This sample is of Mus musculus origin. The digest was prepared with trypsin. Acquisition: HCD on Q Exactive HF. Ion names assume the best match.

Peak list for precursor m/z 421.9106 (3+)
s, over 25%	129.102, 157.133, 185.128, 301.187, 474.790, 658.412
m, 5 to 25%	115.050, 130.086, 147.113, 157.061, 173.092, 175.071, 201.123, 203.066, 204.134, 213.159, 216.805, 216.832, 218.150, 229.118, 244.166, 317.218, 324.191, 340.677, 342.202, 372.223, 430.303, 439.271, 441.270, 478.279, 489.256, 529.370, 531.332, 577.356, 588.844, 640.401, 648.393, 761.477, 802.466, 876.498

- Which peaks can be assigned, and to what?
  y1 +K = 147.113 | y2 +G = 204.134 | y3 +P = 301.187 | y4 +A = 372.223 | y8++ = 439.271 | y9++ +A = 474.790 | y10++ +I = 531.332 | y11++ +D = 588.844 | b2 +SD = 203.066 | b6++ = 340.677 | y1-H2O = 129.102 | y1-NH3 = 130.086 | a2 = 175.071

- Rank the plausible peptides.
  SDIAHRIVAPGK
Conf.: 99%
Other possibilities: n/a

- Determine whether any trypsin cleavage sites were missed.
  1, located after R6.

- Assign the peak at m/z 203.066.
  m/z 203.066 is identified as b2, representing the first 2 residues (SD), charge 1+.

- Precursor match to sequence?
  The theoretical m/z is 421.9104, which gives an error of +0.4 ppm.

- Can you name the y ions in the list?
  y1, y2, y3, y4, y8, y9, y10 and y11.